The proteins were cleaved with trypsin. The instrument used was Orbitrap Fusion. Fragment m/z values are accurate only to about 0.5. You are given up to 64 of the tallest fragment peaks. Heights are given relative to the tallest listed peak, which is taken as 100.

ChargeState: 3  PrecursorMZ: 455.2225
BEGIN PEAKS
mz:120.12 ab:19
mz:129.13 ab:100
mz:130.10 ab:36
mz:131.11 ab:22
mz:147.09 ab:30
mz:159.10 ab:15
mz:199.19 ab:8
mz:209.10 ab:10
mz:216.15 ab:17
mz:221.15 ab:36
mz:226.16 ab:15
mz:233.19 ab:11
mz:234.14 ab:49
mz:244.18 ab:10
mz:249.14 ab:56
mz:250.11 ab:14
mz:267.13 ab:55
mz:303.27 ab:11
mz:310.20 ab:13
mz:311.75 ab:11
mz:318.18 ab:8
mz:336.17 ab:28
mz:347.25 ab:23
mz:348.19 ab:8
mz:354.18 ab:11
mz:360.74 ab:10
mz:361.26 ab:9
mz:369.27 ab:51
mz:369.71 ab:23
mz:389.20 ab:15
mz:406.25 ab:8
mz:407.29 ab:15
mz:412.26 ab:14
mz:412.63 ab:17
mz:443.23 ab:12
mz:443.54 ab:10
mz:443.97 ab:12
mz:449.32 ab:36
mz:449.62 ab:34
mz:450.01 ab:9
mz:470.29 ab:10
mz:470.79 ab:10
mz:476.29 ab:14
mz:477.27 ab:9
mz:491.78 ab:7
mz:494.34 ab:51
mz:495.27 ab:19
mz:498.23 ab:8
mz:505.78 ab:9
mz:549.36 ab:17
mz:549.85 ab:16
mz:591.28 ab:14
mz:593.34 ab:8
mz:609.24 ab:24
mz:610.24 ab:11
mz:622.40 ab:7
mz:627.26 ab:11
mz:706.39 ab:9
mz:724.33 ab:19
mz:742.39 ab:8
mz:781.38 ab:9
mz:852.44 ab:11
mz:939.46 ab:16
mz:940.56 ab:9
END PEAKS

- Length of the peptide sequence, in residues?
  Peptide length = 12 residues.

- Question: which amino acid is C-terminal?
  K, lysine.

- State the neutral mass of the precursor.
  1362.646 Da, the result of (m/z minus 1.00728) times 3.

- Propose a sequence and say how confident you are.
  EHSASDDKFISK, firm

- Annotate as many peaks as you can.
  120.12 immonium F | 129.13 y1-H2O | 147.09 y1 | 216.15 y2-H2O | 234.14 y2 | 249.14 b2-H2O | 267.13 b2 | 311.75 y5^2 | 336.17 b3-H2O | 347.25 y3 | 354.18 b3 | 369.27 y6^2 | 449.32 precursor-H2O^3 | 470.29 y8^2 | 476.29 y4-H2O | 494.34 y4 | 495.27 y4 M+1 | 505.78 y9^2 | 549.36 y10^2 | 609.24 b11^2 or b6-H2O | 622.40 y5 | 627.26 b6 | 742.39 b7 | 852.44 y7 | 939.46 y8 | 940.56 y8 M+1

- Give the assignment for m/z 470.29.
  Assignment for m/z 470.29: y8^2, i.e. the last 8 residues (SDDKFISK), charge 2+.

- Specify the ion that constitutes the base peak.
  Ion y1-H2O is the peak at m/z 129.13: the last residue (K), charge 1+ after loss of water.

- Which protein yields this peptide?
  C2H2-type domain-containing protein (Nmar_1010, A9A3H4), residues 115 to 126.

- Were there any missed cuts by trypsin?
  1 altogether: after K8.